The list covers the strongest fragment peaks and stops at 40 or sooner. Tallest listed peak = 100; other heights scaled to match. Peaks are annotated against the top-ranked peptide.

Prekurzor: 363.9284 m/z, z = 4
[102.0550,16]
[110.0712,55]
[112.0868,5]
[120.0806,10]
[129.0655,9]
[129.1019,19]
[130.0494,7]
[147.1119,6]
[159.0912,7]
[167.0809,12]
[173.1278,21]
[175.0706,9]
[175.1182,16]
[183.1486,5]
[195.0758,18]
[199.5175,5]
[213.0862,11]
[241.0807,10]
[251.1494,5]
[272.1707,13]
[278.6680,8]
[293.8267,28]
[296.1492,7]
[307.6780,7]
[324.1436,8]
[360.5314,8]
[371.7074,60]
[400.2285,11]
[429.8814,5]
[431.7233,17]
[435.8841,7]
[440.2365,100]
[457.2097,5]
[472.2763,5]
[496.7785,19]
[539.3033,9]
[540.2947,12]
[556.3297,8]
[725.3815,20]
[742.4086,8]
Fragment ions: 175.1182 is y1 +R, 272.1707 is y2 +P, 556.3297 is y4 +QR, 278.6680 is y4(2+), 742.4086 is y5 +W, 371.7074 is y5(2+), 440.2365 is y6(2+) +H, 293.8267 is y6(3+), 496.7785 is y7(2+) +I, 540.2947 is y8(2+) +S, 360.5314 is y8(3+), 539.3033 is y4-NH3, 725.3815 is y5-NH3, 431.7233 is y6-NH3(2+), 241.0807 is b2-H2O, 102.0550 is a1, 251.1494 is internal-IH, 296.1492 is internal-HW-CO, 324.1436 is internal-HW, 110.0712 is H immonium, 112.0868 is R-NH3 immonium, 159.0912 is W immonium
Rank 1: EEDSIHWQRPR, confident
Mods: none
Chemical formula: C62H93N21O20
Monoisotopic mass: 1451.6906 Da
Cleavages seen: 7 of 10
Protein match: Pregnancy zone protein (LOC506828, F1MJK3)
Species: Bos taurus
Order not fixed by the main ion series: E1-D3, Q8-R9

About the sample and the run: Sample origin: Bos taurus. Cells incubated 12 h in RPMI with 20% EV-depleted FCS; EV isolated from supernatant by ultracentrifugation, trypsin-digested; nanoLC-MS/MS on Q Exactive HF with Ultimate 3000; label-free quantification in Progenesis QI, Mascot search. Recorded for this sample: strain: TBL20 (BL20 infected with Theileria annulata Hissar); material: extracellular vesicles from culture supernatant; treatment: Theileria annulata infection; time: 12 hours conditioning; medium: RPMI with 20% EV-depleted fetal calf serum; extract: ultracentrifugation EV pellet, tryptic digest. Proteolysis: trypsin.